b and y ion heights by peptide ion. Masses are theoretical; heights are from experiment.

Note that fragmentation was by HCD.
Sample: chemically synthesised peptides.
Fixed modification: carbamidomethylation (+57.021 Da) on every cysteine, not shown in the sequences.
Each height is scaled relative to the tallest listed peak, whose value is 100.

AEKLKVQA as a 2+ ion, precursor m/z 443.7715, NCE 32
BEGIN PEAKS
201.087 99 <b2>
218.114 30 <y2>
317.182 23 <y3>
329.182 11 <b3>
335.218 49 <b6^2>
343.732 55 <y6^2>
399.248 40 <b7^2>
408.253 34 <y7^2>
442.266 42 <b4>
445.277 51 <y4>
558.361 79 <y5>
570.361 8 <b5>
669.429 34 <b6>
686.456 100 <y6>
797.488 4 <b7>
815.499 11 <y7>
END PEAKS

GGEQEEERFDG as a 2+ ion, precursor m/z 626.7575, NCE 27
BEGIN PEAKS
115.050 42 <b2>
191.066 34 <y2>
244.093 63 <b3>
338.135 16 <y3>
372.151 35 <b4>
376.664 1 <y6^2>
441.185 3 <y7^2>
458.194 12 <b8^2>
494.236 60 <y4>
501.194 22 <b5>
505.215 23 <y8^2>
531.728 4 <b9^2>
569.736 5 <y9^2>
589.241 18 <b10^2>
598.247 2 <y10^2>
623.278 71 <y5>
630.237 6 <b6>
752.321 92 <y6>
759.279 4 <b7>
881.364 100 <y7>
915.380 18 <b8>
1009.422 32 <y8>
1062.449 8 <b9>
1138.465 2 <y9>
END PEAKS

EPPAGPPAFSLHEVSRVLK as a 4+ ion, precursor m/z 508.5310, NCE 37
BEGIN PEAKS
147.113 25 <y1>
227.103 9 <b2>
260.197 10 <y2>
359.265 6 <y3>
452.214 24 <b5>
484.288 49 <y8^2>
494.952 10 <y13^3>
527.303 21 <y14^3>
540.830 7 <y9^2>
549.267 4 <b6>
584.346 22 <y10^2>
602.398 18 <y5>
657.880 45 <y11^2>
693.399 27 <y12^2>
701.467 44 <y6>
741.925 100 <y13^2>
790.451 38 <y14^2>
818.962 21 <y15^2>
830.509 63 <y7>
854.481 20 <y16^2>
967.568 58 <y8>
1080.652 15 <y9>
1167.684 22 <y10>
1314.753 12 <y11>
1385.790 9 <y12>
1482.843 13 <y13>
END PEAKS

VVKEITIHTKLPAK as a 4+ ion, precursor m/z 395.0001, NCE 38
BEGIN PEAKS
147.113 73 <y1>
158.105 9 <y3^2>
199.144 9 <b2>
218.150 41 <y2>
315.203 100 <y3>
327.239 2 <b3>
329.218 3 <y6^2>
397.748 22 <y7^2>
428.287 18 <y4>
456.282 9 <b4>
460.285 1 <y12^3>
504.814 4 <y9^2>
556.382 6 <y5>
561.356 2 <y10^2>
569.366 1 <b5>
625.877 3 <y11^2>
657.429 13 <y6>
794.488 9 <y7>
907.572 2 <y8>
1008.620 2 <y9>
END PEAKS

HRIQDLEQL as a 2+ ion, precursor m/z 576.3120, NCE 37
BEGIN PEAKS
132.102 12 <y1>
260.160 4 <y2>
268.159 10 <b4^2>
294.167 15 <b2>
325.672 93 <b5^2>
382.214 18 <b6^2>
407.251 4 <b3>
446.735 11 <b7^2>
510.765 2 <b8^2>
535.310 11 <b4>
650.337 100 <b5>
763.421 25 <b6>
892.464 46 <b7>
1014.558 2 <y8>
1020.522 4 <b8>
END PEAKS

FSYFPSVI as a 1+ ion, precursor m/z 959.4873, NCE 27
BEGIN PEAKS
231.170 9 <y2>
235.108 3 <b2>
318.202 3 <y3>
398.171 24 <b3>
415.255 100 <y4>
545.239 8 <b4>
562.324 17 <y5>
642.292 2 <b5>
729.324 2 <b6>
828.393 4 <b7>
END PEAKS

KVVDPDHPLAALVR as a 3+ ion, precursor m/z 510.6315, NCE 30
BEGIN PEAKS
175.119 9 <y1>
228.171 7 <b2>
274.187 1 <y2>
327.239 3 <b3>
370.245 55 <y7^2>
387.271 3 <y3>
396.206 12 <b7^2>
438.774 21 <y8^2>
442.266 22 <b4>
444.732 2 <b8^2>
458.309 9 <y4>
496.288 4 <y9^2>
501.274 7 <b9^2>
529.346 37 <y5>
536.793 4 <b10^2>
544.814 100 <y10^2>
572.311 3 <b11^2>
602.328 24 <y11^2>
628.854 2 <b12^2>
642.430 16 <y6>
651.862 70 <y12^2>
654.346 12 <b6>
701.396 42 <y13^2>
739.482 61 <y7>
791.405 20 <b7>
876.541 3 <y8>
1088.621 2 <y10>
END PEAKS